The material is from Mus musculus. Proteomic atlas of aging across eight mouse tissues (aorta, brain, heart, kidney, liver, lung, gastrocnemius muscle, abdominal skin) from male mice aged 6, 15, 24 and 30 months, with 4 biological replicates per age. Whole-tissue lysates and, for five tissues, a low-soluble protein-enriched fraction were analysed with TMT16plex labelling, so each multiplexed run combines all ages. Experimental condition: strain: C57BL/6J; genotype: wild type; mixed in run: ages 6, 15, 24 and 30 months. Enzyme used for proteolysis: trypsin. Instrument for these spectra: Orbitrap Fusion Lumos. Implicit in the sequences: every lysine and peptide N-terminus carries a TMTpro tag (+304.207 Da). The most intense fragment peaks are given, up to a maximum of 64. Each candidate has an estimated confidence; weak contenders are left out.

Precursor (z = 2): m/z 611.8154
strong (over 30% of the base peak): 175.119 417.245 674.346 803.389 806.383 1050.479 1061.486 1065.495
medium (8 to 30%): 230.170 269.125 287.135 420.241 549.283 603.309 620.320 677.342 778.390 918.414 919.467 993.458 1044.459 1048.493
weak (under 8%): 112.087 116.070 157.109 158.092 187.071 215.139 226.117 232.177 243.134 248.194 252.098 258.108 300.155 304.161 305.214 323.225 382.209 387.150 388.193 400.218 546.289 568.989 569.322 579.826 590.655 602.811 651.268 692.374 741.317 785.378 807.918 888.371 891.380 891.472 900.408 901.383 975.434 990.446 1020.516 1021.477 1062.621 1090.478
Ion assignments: 175.119 [y1] | 304.161 [y2] | 417.245 [y3] | 546.289 [y4] | 603.309 [y5] | 674.346 [y6] | 803.389 [y7] | 420.241 [b1] | 549.283 [b2] | 620.320 [b3] | 677.342 [b4] | 806.383 [b5] | 919.467 [b6] | 157.109 [y1-H2O] | 158.092 [y1-NH3] | 287.135 [y2-NH3] | 400.218 [y3-NH3] | 785.378 [y7-H2O] | 778.390 [a5] | 891.472 [a6] | 602.811 [p-H2O²⁺] | 187.071 [int. GE] | 215.139 [int. EI-CO] | 243.134 [int. EI] | 258.108 [int. EAG] | 300.155 [int. GEI] | 387.150 [int. EAGE] | 112.087 [Imm-R-NH3] | 305.214 [tag ion]
Candidate: DEAGEIER (very strong, 99%)
Intensity explained: 61%; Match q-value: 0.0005; From protein: Synemin (Synm, Q70IV5); Residues: 1022-1029; Order not shown by the fragments: none